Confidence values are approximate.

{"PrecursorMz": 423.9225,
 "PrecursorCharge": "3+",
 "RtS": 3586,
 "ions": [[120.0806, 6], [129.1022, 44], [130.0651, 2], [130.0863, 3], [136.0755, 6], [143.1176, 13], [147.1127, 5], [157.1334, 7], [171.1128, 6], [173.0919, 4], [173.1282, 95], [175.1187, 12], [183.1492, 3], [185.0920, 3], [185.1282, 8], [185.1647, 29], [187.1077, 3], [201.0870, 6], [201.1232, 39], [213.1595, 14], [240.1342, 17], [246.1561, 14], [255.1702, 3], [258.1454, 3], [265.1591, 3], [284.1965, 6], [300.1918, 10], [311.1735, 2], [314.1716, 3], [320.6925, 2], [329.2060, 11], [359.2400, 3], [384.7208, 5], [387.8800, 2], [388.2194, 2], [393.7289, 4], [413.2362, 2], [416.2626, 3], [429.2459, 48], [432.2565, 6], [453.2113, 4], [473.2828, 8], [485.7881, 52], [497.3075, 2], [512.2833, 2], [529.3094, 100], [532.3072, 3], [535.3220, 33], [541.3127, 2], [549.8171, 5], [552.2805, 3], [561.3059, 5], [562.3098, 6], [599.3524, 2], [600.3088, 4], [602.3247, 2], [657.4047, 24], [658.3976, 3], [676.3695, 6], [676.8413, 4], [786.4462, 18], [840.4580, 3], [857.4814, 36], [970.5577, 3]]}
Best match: SLVIAEKPSVAR (prob. 99%)
Molecular formula: C56H100N16O17
Calculated mass: 1268.7452 Da
Precursor mass error: +0.3 ppm
Bond coverage: 9 of 11
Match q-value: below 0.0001
Peak labels:
mz,ion
143.12,internal VA-CO
157.13,internal IA-CO
171.11,internal VA
173.09,internal AE-CO
173.13,a2
175.12,y1
185.09,internal PS
185.13,internal IA
185.16,internal LV-CO
187.11,internal SV
201.09,internal AE
201.12,b2
213.16,internal LV
240.13,internal EK-H2O
246.16,y2
258.15,internal EK
265.16,y5 2+
284.20,internal VIA
300.19,b3
314.17,internal IAE
320.69,y6-NH3 2+
329.21,y6 2+
384.72,y7-H2O 2+
393.73,y7 2+
413.24,internal VIAE
429.25,y8 2+
432.26,y4
485.79,y9 2+
512.28,y5-NH3
529.31,y5
535.32,y10 2+
657.40,y6
786.45,y7
840.46,y8-NH3
857.48,y8

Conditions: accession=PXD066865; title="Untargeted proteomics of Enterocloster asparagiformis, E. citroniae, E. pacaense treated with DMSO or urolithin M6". The protease here was trypsin. Recorded on Orbitrap Fusion.